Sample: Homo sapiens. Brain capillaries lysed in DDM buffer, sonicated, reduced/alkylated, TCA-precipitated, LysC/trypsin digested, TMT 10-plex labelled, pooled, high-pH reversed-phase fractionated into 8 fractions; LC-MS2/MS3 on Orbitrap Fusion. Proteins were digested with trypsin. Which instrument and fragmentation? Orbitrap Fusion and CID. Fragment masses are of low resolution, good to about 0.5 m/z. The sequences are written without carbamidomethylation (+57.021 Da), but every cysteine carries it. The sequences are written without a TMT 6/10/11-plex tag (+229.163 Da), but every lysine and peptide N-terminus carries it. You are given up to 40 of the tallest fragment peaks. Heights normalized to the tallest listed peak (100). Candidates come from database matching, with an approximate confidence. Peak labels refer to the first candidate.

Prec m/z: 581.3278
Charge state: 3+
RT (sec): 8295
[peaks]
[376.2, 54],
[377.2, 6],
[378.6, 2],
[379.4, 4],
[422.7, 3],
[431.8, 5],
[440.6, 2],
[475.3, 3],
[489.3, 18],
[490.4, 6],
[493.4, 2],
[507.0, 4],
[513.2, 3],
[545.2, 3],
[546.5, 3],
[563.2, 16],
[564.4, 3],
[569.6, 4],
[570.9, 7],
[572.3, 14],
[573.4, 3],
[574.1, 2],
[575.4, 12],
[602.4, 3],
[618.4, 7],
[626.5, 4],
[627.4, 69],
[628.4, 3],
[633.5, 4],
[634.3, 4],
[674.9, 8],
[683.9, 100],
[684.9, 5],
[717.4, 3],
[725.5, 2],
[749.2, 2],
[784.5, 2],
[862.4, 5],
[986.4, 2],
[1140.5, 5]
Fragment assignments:
  376.2 y1 +K
  489.3 y2 +L
  602.4 y3 +L
  717.4 y4 +D
  862.4 b6
  1140.5 b8 +YD
  570.9 b8^2
  627.4 b9^2 +L
  683.9 b10^2 +L
  422.7 b6-H2O^2
  674.9 b10-H2O^2
  575.4 p-H2O^3
  377.2 y1 isotope
  490.4 y2 isotope
Top hit: SEDSTIYDLLK (prob. 99%)
Modifications: only the fixed ones
Monoisotopic mass: 1740.9551 Da
Mass error: +3.7 ppm
Backbone bonds with an ion: 5 of 10
Protein: Rho guanine nucleotide exchange factor 10 (ARHGEF10, O15013)
Position in protein: 1301-1311
Taxon: Homo sapiens
Neutral mass: 1740.962 Da
Residues whose order the peaks leave open: S1-I6